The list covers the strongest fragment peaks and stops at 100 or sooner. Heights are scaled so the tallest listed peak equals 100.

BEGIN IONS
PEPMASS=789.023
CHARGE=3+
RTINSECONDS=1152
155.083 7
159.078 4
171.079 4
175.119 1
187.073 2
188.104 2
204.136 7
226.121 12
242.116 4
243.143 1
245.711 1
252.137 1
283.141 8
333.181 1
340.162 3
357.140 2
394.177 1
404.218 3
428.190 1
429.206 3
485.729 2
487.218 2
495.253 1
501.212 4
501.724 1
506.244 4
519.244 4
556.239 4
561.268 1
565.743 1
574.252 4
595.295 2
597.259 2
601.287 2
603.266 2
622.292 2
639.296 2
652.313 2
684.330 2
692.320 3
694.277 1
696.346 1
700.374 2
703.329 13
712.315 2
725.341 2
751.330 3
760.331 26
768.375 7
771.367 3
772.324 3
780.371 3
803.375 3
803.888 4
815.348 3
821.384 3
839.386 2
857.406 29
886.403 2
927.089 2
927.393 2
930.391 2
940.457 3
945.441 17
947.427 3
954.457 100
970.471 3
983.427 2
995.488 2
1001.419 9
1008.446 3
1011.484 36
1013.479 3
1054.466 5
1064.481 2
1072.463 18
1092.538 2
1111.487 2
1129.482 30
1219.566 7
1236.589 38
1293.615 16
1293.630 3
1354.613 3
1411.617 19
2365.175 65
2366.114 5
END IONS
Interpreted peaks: 204.136 (y(2) +GK), 333.181 (y(3) +E), 519.244 (y(5) +GE), 703.329 (y(7) +PS), 857.406 (y(9) +PG), 429.206 (y(9)^2), 954.457 (y(10) +P), 1011.484 (y(11) +G), 506.244 (y(11)^2), 1236.589 (y(13) +PQ), 1293.615 (y(14) +G), 187.073 (b(2) +GE), 574.252 (b(6)), 1001.419 (b(11)), 501.212 (b(11)^2), 1072.463 (b(12) +A), 1129.482 (b(13) +G), 1411.617 (b(16) +PQG), 803.375 (b(18)^2 +PP), 839.386 (y(9)-H2O), 561.268 (y(12)-H2O^2), 1219.566 (y(13)-NH3), 556.239 (b(6)-H2O), 1111.487 (b(13)-H2O), 1008.446 (b(23)-NH3^2), 159.078 (a(2)), 155.083 (int. PG), 226.121 (int. PQ), 242.116 (int. PGS), 252.137 (int. GPP), 283.141 (int. GPQ), 340.162 (int. GPQG)
Candidates:
#1 GESGN[Deamidated]KGEPGSAGPQGPPGPSGEEGK: 0.90
Modifications: deamidation on N5; Chemical formula: C96H149N29O41; Calculated monoisotopic mass: 2364.0466 Da; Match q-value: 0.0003; Protein's organism: Homo sapiens; Precursor neutral mass: 2364.047 Da; Stretches of unproven order: G1-E2, S3-K6, G7-S11, P14-Q15, P20-S21, G22-E23, G25-K26

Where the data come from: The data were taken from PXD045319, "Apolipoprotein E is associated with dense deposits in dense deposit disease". Species: Homo sapiens. Experimental condition: material: laser-microdissected glomeruli (FFPE kidney biopsy); clinical group: dense deposit disease. The protein sample was treated with trypsin for digestion.